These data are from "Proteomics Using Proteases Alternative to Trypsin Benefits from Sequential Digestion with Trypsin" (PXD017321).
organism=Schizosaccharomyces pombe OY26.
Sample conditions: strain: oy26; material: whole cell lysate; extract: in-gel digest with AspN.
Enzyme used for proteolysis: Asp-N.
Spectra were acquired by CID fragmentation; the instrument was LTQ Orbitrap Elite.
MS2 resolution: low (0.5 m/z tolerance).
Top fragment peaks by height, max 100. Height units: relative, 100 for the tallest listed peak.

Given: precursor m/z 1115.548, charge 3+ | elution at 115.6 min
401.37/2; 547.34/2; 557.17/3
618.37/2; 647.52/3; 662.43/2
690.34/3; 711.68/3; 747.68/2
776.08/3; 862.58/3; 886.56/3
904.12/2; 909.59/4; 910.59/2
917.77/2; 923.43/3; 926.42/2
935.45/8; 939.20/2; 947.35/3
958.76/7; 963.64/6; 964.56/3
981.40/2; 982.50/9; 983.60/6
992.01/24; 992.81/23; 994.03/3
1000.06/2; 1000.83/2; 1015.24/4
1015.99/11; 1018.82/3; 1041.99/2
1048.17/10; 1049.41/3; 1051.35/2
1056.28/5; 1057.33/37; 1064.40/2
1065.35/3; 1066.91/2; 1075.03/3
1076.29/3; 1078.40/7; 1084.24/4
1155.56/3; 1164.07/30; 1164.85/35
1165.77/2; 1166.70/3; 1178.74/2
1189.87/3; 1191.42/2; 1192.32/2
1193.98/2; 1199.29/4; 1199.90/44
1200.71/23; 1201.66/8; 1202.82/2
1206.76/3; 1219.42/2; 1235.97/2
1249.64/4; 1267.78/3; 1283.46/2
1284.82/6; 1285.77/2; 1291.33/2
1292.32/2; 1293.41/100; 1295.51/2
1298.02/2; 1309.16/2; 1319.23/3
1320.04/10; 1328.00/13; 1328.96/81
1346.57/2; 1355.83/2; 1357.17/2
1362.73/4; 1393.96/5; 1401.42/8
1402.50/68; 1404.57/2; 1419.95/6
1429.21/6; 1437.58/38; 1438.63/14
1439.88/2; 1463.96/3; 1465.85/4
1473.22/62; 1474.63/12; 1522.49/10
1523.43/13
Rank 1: DSVVAAFAWASKEGPMFEENLRSC(+57.02)RFNIL, high
Mods: carbamidomethylation on C24
Elemental formula: C149H226N40O44S2
Cleavages seen: 11 of 28
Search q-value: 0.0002
Protein match: Elongation factor 2 (eft201, O14460)
Residues: 661-689
Species: Schizosaccharomyces pombe
Measured neutral mass: 3343.622 Da
Explained peaks: 662.43 -> y5+; 909.59 -> y7+ +SC(+57.02); 963.64 -> y15++; 992.01 -> y16++ +G; 1164.07 -> y19++ +SKE; 1199.90 -> y20++ +A; 1328.00 -> y22++ +AW; 1437.58 -> y24++ +AF; 982.50 -> y25+++ +A; 1522.49 -> y26++ +V; 690.34 -> b7+; 1362.73 -> b13+; 1084.24 -> b20++; 910.59 -> y7+ isotope